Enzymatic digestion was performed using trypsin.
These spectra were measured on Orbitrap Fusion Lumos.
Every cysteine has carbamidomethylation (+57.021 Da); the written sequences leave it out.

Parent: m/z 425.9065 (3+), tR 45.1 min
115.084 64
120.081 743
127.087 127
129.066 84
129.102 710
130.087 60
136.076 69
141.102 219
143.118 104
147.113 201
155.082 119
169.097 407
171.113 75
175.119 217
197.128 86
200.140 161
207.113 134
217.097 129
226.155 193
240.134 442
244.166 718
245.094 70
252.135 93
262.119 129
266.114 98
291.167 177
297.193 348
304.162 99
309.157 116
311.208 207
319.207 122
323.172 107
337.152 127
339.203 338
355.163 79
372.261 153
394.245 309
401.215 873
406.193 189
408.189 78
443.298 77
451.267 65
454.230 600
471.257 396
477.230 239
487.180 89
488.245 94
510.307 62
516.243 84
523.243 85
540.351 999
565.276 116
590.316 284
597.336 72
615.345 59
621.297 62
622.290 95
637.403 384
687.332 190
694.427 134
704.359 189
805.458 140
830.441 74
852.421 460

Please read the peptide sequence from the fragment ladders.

With a charge of 3+, the precursor at m/z 425.9065 amounts to 1274.698 Da as a neutral molecule.

In the y series, reading runs from the C-terminus and begins at water plus a proton (19.018):
y1 147.113: +128.095 = K
y2 244.166: +97.053 = P
y3 372.261: +128.095 = K
y4 443.298: +71.037 = A
y5 540.351: +97.053 = P
y6 637.403: +97.052 = P
y7 694.427: +57.024 = G
Spacing between the final y ion and MH+: 581.28 = a gap (residues unknown)

We read the b series from the N-terminus, starting from a proton (1.007):
b2 169.097: +168.090 = a gap consistent with A + P
b3 240.134: +71.037 = A
b4 339.203: +99.069 = V
b5 454.230: +115.027 = D

The complement of y 694.427 lies 128.06 from b 454.230: Q

These steps get as far as [gap 168.090]AVDQGPPAKPK, leaving the gaps open.

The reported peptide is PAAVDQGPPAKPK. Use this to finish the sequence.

PA accounts for the 168.090 gap (calc. 168.090).
Peptide mass: 1274.698 Da (calculated).

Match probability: 99%
Annotation: 540.351 [y5+], 244.166 [y2+], 129.102 [y1-H2O+], 454.230 [b5+], 240.134 [b3+], 169.097 [b2+], 637.403 [y6+], 297.193 [int(PAK)], 339.203 [b4+], 394.245 [int(PPAK)], 141.102 [a2+], 311.208 [a4+], 147.113 [y1+], 226.155 [y2-H2O+], 372.261 [y3+], 805.458 [y8-NH3+], 694.427 [y7+], 319.207 [y6++], 323.172 [int(GPPA)], 622.290 [b7-NH3+], 252.135 [int(GPP)], 443.298 [y4+], 621.297 [b7-H2O+], 130.087 [y1-NH3+]